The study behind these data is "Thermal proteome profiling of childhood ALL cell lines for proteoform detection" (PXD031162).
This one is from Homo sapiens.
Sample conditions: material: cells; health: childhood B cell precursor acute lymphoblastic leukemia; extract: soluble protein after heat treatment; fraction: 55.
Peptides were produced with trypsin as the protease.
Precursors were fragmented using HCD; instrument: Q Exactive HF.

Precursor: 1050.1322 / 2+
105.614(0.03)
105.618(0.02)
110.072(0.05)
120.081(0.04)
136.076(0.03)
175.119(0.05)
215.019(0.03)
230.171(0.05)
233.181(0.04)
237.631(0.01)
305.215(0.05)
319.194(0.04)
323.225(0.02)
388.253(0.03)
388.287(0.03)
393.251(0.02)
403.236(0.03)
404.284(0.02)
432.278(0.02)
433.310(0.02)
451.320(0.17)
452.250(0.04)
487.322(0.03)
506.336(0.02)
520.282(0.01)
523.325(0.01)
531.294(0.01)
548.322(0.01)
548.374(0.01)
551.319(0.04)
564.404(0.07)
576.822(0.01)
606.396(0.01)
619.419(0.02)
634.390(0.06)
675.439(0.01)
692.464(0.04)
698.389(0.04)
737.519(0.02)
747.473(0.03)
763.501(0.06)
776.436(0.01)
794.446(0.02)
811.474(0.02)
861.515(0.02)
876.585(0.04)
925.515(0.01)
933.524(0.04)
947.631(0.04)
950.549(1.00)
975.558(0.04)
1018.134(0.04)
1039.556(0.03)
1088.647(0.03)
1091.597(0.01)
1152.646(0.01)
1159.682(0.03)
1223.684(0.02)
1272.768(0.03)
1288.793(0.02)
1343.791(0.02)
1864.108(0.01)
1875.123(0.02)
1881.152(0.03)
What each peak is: y1 +K[+304.2071] at 451.320; y2 +I at 564.404; y3 +Q at 692.464; y4 +A at 763.501; y5 +L at 876.585; y6 +A at 947.631; y9 +NNI at 1288.793; b1 +[+304.2071]-M[+15.9949] at 452.250; b2 +V at 551.319; b3 +F at 698.389; b4 +I at 811.474; b5 +N at 925.515; b6 +N at 1039.556; b7 +I at 1152.646; b8 +A at 1223.684; y1-H2O at 433.310; y3-NH3 at 675.439; b2-CH4SO at 487.322; b3-CH4SO at 634.390; b4-CH4SO at 747.473; b5-CH4SO at 861.515; b6-CH4SO at 975.558; b7-CH4SO at 1088.647; b8-CH4SO at 1159.682; b9-CH4SO at 1272.768; a2 at 523.325; p-CH4SO++ at 1018.134; F immonium at 120.081; tag ion at 305.215
Peptide candidates: {"[+304.2071]-M[+15.9949]VFINNIALAQIK[+304.2071]": "99%"}
Modified residues: a TMTpro tag on the N-terminus, oxidation on M1 and a TMTpro tag on K13
Molecular formula: C84[13C]14H165N19[15N]4O24S
Theoretical neutral mass: 2098.2470 Da
Intensity explained: 38%
Backbone bonds with an ion: 12 of 12
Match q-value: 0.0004
Protein's organism: Homo sapiens
Neutral mass: 2098.250 Da
Order not fixed by the main ion series: none